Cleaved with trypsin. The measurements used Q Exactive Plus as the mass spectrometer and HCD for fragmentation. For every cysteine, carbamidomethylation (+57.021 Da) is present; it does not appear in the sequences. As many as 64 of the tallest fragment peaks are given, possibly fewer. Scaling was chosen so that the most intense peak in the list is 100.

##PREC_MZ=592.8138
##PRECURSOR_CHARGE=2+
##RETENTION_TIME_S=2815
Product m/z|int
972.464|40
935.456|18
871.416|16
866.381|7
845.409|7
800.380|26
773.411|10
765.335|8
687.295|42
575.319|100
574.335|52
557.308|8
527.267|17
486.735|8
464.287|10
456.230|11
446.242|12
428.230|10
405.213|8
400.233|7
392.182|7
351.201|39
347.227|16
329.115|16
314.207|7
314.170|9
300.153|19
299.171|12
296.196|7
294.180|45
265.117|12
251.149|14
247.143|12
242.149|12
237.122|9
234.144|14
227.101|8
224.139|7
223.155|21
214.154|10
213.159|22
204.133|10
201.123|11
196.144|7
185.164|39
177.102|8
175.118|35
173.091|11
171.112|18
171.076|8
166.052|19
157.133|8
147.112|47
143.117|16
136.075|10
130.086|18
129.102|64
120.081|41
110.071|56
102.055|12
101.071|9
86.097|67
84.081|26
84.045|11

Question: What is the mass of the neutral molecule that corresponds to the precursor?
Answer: It is 1183.613 Da, since (m/z − 1.00728) × 2 gives that value.

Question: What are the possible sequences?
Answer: LVTALCASGHR
Probability: 99%
Other possibilities: none in contention

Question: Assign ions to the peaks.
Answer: immonium L/I at 86.097 | immonium H at 110.071 | y6 at 687.295 | y9 at 972.464 | a2 at 185.164 | y1 at 175.118 | y7 at 800.380 | b2 at 213.159 | y5 at 527.267 | y8 at 871.416 | y4 at 456.230 | y9 2+ at 486.735 | b3 at 314.207 | b3-H2O at 296.196 | y7-NH3 2+ at 392.182

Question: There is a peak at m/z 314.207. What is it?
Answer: m/z 314.207 is assigned as b3, that is, the first 3 residues (LVT), charge 1+.

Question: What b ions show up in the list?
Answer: b2 and b3.